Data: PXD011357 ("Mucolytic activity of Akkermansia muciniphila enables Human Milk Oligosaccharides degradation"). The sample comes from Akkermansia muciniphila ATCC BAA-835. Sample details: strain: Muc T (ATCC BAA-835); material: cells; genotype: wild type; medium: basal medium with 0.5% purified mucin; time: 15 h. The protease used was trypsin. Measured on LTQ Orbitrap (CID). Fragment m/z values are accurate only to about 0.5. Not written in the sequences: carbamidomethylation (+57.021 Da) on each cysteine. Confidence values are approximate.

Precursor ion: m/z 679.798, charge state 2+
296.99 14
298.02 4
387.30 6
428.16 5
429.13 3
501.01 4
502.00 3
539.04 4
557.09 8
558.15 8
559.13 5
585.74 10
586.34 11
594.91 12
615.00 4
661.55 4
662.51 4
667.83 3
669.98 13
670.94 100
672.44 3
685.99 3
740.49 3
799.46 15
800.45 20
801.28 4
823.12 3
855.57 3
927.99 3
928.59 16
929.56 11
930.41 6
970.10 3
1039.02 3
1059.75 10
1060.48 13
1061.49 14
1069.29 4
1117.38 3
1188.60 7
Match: QLDFDDETGYR
P(correct): 90%
Competing matches: none found
Mods: none; Formula: C58H83N15O23; Monoisotopic mass: 1357.5786 Da; Intensity explained: 30%; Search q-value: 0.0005; Taxon: Akkermansia muciniphila
Fragment annotation: {"y7^2": 428.16, "precursor-H2O^2": 670.94, "y6": 740.49, "y9": 1117.38}